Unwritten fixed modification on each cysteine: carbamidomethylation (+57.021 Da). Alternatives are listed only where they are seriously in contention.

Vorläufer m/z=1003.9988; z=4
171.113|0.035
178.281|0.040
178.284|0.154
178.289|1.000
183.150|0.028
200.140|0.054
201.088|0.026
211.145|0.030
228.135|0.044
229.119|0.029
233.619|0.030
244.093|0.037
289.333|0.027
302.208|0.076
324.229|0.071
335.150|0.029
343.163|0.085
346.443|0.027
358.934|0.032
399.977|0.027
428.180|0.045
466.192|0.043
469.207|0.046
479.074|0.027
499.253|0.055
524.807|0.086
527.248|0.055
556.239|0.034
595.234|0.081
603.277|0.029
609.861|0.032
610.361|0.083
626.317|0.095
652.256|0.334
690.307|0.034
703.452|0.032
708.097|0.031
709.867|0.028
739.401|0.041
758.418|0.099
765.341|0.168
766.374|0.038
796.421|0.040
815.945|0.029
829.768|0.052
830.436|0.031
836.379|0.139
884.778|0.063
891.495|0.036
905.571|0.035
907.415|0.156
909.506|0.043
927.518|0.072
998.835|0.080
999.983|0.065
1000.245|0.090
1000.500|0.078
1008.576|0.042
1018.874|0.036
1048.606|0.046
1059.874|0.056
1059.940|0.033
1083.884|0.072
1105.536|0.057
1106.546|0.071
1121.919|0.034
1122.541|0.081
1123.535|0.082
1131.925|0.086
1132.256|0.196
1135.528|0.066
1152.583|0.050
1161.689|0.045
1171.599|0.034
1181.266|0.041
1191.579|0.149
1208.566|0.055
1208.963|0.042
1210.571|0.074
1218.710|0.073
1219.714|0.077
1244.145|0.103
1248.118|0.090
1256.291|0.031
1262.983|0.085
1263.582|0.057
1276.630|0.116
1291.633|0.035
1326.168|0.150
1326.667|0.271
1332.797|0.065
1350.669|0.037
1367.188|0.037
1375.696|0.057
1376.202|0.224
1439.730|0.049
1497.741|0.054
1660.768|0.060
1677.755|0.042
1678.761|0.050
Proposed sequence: ELEAAMRDDTILVSIMHVNNEIGVVQDIAAIGEMCR
Probability: 0.90
Could also be: none
Mods: only the fixed ones
Molecular formula: C168H282N48O57S4
Calculated monoisotopic mass: 4011.9526 Da
Precursor mass error: +3.4 ppm
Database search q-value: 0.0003
Source protein: Cysteine desulfurase IscS (iscS, P0A6B9)
Protein positions: 136-171
Organism: Escherichia coli
Order not fixed by the main ion series: E1-E21, D27-I28, C35-R36
Ions assigned:
335.15,y2
466.19,y3
595.23,y4
652.26,y5
765.34,y6
836.38,y7
907.42,y8
1135.53,y10
1263.58,y11
1191.58,b21^2+
1248.12,b22^2+
1276.63,b23^2+
1326.17,b24^2+
1375.70,b25^2+
1439.73,b26^2+
1059.87,b29^3+
1367.19,b25-17^2+
343.16,int(VQD)
1326.67,b24^2+ M+1

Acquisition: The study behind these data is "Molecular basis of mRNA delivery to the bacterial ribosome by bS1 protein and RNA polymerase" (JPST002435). In terms of species, the sample is from Escherichia coli. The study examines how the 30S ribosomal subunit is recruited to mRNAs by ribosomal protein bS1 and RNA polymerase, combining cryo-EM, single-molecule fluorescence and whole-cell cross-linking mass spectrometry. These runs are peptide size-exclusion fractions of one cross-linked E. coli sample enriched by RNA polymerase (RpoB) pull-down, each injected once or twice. Experimental condition: fraction: peptide SEC fraction 5. The protein sample was treated with trypsin for digestion. The spectra come from Orbitrap Fusion Lumos, and fragmentation was by HCD.